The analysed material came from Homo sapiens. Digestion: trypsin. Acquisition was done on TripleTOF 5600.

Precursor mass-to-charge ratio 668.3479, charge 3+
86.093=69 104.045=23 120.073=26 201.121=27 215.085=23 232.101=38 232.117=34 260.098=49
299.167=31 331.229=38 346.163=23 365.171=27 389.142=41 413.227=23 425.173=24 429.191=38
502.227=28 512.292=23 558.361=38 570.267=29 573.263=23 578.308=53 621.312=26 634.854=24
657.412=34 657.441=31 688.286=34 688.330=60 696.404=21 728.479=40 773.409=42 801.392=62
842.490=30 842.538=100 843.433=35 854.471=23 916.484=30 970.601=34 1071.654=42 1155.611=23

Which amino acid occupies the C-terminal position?
The residue is lysine (K).

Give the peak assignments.
immonium L/I = 86.093 | b2 = 260.098 | internal NLA = 299.167 | y3 = 331.229 | b3 = 389.142 | internal ELAD = 429.191 | b4 = 502.227 | y5 = 558.361 | b5 = 573.263 | y6 = 657.441 | b6 = 688.286 | y7 = 728.479 | b7 = 801.392 | y8 = 842.490

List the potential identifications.
  C[Carbamidomethyl]VELADLMTQNAVNLAIK (99%)